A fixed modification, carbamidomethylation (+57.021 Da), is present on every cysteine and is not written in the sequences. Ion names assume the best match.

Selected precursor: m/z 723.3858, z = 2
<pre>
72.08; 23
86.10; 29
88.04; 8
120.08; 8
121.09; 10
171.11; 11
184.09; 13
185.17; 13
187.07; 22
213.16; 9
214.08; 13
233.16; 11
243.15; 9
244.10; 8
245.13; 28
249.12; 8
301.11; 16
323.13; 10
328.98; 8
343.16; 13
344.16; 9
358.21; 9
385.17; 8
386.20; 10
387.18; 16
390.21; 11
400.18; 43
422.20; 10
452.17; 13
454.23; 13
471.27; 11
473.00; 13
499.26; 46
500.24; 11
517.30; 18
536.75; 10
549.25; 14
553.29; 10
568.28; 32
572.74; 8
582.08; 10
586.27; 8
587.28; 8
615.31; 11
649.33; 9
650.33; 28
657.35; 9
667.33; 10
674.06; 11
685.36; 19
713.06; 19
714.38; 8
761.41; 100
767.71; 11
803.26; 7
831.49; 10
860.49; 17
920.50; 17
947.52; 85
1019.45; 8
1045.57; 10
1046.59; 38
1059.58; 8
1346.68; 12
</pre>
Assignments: 72.08 (imm(V)), 86.10 (imm(L/I)), 120.08 (imm(F)), 187.07 (internal GE), 301.11 (internal GGGE), 343.16 (internal GGEV), 358.21 (internal PFL), 386.20 (y3-H2O), 400.18 (b5), 499.26 (b6), 517.30 (y4), 568.28 (b7-H2O), 586.27 (b7), 667.33 (b8-H2O), 685.36 (b8), 714.38 (parent-H2O++), 761.41 (y6), 860.49 (y7), 947.52 (y8), 1046.59 (y9), 1346.68 (y13)
Leading candidate: VGGGEVSVPFLQEK, probability 90%
PTMs: none | Molecular formula: C65H104N16O21 | Error: +0.6 ppm | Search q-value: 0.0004 | Measured neutral mass: 1444.757 Da

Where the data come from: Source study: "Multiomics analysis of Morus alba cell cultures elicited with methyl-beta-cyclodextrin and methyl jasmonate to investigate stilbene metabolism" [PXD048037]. The sample comes from Morus alba. Experimental condition: material: suspension culture cells; extract: total protein, phenol extraction, tryptic digest. Proteolysis: trypsin. How were the spectra acquired? On 6550 iFunnel Q-TOF LC/MS, using CID.